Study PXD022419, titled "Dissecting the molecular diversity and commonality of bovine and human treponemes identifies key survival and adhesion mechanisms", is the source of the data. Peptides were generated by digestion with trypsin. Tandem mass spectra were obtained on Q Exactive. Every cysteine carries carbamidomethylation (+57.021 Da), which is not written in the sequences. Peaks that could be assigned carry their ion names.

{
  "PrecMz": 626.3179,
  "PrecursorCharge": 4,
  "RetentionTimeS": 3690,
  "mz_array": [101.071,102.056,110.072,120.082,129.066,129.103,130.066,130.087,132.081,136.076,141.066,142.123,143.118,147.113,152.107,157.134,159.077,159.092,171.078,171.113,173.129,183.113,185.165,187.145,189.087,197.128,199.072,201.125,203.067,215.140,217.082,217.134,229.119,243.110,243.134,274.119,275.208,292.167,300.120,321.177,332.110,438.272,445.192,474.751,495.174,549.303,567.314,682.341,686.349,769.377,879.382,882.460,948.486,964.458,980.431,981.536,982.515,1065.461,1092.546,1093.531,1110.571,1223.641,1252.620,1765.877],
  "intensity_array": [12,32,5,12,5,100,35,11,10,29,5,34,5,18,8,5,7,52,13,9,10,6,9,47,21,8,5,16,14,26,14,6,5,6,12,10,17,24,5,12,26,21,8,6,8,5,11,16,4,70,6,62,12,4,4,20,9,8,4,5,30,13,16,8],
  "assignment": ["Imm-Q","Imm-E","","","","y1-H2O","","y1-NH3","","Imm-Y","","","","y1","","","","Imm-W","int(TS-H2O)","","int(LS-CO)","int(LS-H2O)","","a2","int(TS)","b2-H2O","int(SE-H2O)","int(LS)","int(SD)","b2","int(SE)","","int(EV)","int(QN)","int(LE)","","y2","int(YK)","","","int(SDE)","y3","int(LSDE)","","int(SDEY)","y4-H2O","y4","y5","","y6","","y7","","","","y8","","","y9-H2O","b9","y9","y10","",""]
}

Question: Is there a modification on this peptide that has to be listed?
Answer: Nope.

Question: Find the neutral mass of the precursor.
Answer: Evaluating 4 × (m/z − 1.00728) gives 2501.242 Da.

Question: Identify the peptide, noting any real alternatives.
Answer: ITSEQNYKEWLEVLSDEYKK
Reliability: 0.99
Could also be: -

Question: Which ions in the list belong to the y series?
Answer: y1, y2, y3, y4, y5, y6, y7, y8, y9 and y10.

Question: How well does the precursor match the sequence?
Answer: The deviation from the calculated m/z of 626.3154 is +4.0 ppm.

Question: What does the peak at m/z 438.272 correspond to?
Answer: What appears at m/z 438.272 is y3, namely the last 3 residues (YKK), charge 1+.

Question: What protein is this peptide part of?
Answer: Lipoprotein (FUT82_09020, A0A0B7GX95, Treponema phagedenis), residues 93 to 112.